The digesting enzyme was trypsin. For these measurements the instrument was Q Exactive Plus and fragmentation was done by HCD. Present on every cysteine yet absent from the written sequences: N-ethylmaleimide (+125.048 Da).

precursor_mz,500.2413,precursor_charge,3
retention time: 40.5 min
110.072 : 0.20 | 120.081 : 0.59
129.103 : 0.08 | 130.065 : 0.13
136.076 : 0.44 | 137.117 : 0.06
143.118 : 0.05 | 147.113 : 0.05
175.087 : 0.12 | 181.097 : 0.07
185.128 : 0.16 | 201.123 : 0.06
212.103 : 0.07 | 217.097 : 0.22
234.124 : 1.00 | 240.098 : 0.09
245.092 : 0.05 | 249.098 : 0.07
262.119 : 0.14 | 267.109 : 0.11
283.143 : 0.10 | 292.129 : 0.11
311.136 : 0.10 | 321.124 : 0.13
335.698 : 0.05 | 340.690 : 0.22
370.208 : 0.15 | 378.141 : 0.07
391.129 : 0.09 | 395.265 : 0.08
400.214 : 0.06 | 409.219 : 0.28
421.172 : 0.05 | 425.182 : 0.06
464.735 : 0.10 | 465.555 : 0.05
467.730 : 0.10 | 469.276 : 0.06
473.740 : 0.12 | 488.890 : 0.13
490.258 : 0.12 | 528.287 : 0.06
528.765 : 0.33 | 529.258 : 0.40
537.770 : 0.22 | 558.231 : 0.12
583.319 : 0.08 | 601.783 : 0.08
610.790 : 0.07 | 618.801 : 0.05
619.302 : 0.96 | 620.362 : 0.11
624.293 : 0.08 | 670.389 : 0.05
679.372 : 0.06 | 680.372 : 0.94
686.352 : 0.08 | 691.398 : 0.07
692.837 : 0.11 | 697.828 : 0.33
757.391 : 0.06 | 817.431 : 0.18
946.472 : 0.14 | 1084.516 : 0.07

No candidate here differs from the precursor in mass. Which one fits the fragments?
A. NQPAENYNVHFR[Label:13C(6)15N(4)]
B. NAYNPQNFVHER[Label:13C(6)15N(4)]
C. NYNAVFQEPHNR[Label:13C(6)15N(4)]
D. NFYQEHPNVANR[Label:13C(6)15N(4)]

Answer D: NFYQEHPNVANR[Label:13C(6)15N(4)]. Matches (b and y ions) = 2 for A, 2 for B, 2 for C and 15 for D.

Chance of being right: 0.99
Identified fragments: 185.128 y1 +R[Label:13C(6)15N(4)], 370.208 y3 +AN, 469.276 y4 +V, 583.319 y5 +N, 680.372 y6 +P, 340.690 y6²⁺, 817.431 y7 +H, 409.219 y7²⁺, 946.472 y8 +E, 473.740 y8²⁺, 537.770 y9²⁺ +Q, 619.302 y10²⁺ +Y, 692.837 y11²⁺ +F, 262.119 b2 +NF, 425.182 b3 +Y, 464.735 y8-H2O²⁺, 528.765 y9-H2O²⁺, 529.258 y9-NH3²⁺, 610.790 y10-NH3²⁺, 245.092 b2-NH3, 234.124 a2, 212.103 internal PN, 249.098 internal EH-H2O, 267.109 internal EH, 292.129 internal YQ, 421.172 internal YQE, 558.231 internal YQEH, 110.072 Imm-H, 120.081 Imm-F, 136.076 Imm-Y